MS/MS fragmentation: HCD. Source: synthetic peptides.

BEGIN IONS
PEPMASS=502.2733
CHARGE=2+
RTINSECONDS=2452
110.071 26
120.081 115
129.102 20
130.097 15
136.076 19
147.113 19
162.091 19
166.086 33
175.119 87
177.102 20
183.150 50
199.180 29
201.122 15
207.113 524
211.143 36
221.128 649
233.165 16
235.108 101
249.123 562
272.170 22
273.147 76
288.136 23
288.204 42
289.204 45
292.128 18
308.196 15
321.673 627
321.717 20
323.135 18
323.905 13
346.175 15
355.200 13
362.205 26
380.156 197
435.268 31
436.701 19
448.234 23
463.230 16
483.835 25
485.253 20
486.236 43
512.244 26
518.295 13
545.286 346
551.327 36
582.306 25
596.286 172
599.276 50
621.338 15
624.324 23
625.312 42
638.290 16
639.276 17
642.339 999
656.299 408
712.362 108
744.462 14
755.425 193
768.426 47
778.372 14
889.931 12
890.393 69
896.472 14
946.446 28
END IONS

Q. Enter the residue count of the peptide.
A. Residues: 8.

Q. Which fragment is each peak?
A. 120.081 = immonium F, 175.119 = y1+, 183.150 = int LP-CO, 211.143 = int LP, 221.128 = a2+, 249.123 = b2+, 273.147 = y4++, 308.196 = int LPP, 321.673 = y5++, 362.205 = b3+, 448.234 = y3+, 545.286 = y4+, 625.312 = y5-NH3+, 642.339 = y5+, 755.425 = y6+

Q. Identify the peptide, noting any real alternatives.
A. TFLPPLC(cam)R
ID confidence: 98%

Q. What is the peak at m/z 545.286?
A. Peak at m/z 545.286, assigned y4+: the last 4 residues (PLCR), charge 1+.